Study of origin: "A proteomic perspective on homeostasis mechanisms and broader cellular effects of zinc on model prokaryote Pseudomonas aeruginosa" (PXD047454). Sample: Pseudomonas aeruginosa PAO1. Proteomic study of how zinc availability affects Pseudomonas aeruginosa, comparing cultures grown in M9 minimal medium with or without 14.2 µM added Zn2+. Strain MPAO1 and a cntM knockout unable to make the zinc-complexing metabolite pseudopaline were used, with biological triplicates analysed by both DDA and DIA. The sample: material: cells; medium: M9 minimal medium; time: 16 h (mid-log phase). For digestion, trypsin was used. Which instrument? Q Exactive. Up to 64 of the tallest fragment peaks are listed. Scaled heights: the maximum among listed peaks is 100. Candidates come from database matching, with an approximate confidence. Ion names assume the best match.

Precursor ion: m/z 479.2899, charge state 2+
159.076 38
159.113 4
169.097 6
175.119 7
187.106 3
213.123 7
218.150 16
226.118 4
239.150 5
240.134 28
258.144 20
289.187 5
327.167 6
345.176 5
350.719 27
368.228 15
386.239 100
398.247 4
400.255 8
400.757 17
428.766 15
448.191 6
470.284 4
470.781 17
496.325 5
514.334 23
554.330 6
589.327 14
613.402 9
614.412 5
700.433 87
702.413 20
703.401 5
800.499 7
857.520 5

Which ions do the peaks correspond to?
m/z 218.15: y2
m/z 289.19: y3
m/z 386.24: y4
m/z 514.33: y5
m/z 613.40: y6
m/z 700.43: y7
m/z 350.72: y7++
m/z 400.26: y8++
m/z 428.77: y9++
m/z 159.08: b2
m/z 258.14: b3
m/z 345.18: b4
m/z 368.23: y4-H2O
m/z 240.13: b3-H2O
m/z 327.17: b4-H2O
m/z 554.33: b6-H2O
m/z 470.28: precursor-H2O++
m/z 470.78: precursor-NH3++
m/z 159.11: internal-VS-CO
m/z 169.10: internal-PA
m/z 187.11: internal-VS

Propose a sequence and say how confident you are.
TGVSVKPAAK
Match confidence: very strong, 99%

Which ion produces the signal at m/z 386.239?
The identity of the m/z 386.239 peak is y4: the last 4 residues (PAAK), charge 1+.